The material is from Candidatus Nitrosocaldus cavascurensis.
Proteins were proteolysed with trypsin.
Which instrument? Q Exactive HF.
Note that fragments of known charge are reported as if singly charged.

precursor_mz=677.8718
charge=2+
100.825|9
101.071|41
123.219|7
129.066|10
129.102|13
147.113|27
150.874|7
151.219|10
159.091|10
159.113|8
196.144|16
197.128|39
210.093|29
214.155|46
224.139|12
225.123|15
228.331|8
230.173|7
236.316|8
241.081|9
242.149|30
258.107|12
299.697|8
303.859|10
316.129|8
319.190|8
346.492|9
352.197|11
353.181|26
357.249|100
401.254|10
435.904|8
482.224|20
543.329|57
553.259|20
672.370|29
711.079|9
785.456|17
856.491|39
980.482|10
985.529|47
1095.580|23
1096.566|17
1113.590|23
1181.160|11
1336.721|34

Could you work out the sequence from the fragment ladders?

Precursor at m/z 677.8718 and 2+, hence neutral mass 1353.729 Da.

y series from the C-terminal end, starting value H2O + H+ (19.018):
y1 147.113: +128.095 = K
y3 357.249: +210.136 = possibly L/I + P (order not shown)
y4 543.329: +186.080 = W
y5 672.370: +129.041 = E
y6 785.456: +113.086 = L/I
y7 856.491: +71.035 = A
y8 985.529: +129.038 = E
y9 1113.590: +128.061 = Q
Delta mass, final y ion to intact peptide (MH+): 241.15 = possibly L/I + Q (order not shown)

The steps fix [gap 241.15]QEALEW[gap 210.136]K, where a mass stands for residues that they leave open. L stands for leucine or isoleucine, which have the same mass.

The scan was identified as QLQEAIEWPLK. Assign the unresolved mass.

241.15 Da is QL, whose residues add up to 241.143.
210.136 Da is PL, whose residues add up to 210.137.
Peptide mass: 1353.729 Da (calculated).

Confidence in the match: 99%
Assignments: 147.113 y1 | 357.249 y3 | 543.329 y4 | 672.370 y5 | 785.456 y6 | 856.491 y7 | 985.529 y8 | 1113.590 y9 | 242.149 b2 | 129.102 y1-H2O | 1095.580 y9-H2O | 1096.566 y9-NH3 | 224.139 b2-H2O | 225.123 b2-NH3 | 352.197 b3-H2O | 353.181 b3-NH3 | 482.224 b4-NH3 | 553.259 b5-NH3 | 980.482 b8-H2O | 101.071 a1 | 214.155 a2 | 258.107 int QE | 316.129 int EW | 159.091 imm. W